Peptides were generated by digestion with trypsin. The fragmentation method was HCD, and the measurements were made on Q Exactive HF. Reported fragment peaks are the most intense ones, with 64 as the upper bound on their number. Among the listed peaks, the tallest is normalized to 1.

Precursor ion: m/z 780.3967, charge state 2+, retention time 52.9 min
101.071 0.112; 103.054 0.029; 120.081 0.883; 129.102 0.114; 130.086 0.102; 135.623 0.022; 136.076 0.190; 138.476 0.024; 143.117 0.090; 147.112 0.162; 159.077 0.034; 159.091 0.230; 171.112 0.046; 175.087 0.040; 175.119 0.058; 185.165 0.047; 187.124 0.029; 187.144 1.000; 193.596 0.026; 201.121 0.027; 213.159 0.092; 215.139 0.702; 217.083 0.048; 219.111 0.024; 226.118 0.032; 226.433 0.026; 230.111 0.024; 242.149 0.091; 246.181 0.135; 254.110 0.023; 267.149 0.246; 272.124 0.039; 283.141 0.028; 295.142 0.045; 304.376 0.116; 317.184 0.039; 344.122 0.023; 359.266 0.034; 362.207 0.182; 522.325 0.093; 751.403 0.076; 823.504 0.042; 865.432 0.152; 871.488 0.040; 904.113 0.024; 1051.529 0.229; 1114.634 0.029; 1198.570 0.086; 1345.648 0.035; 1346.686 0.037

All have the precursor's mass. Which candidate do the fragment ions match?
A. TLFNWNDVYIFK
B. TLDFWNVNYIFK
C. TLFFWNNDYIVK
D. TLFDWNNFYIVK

Answer C: TLFFWNNDYIVK. Totals of matched b and y ions: 5 for A, 3 for B, 11 for C and 8 for D.

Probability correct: 0.99
Annotation: 147.112 y1 +K, 246.181 y2 +V, 359.266 y3 +I, 522.325 y4 +Y, 751.403 y6 +ND, 865.432 y7 +N, 1051.529 y8 +W, 1198.570 y9 +F, 1345.648 y10 +F, 215.139 b2 +TL, 362.207 b3 +F, 129.102 y1-H2O, 130.086 y1-NH3, 187.144 a2, 185.165 internal-IV-CO, 213.159 internal-IV, 267.149 internal-FF-CO, 295.142 internal-FF, 344.122 internal-NND, 120.081 Imm-F, 136.076 Imm-Y, 159.091 Imm-W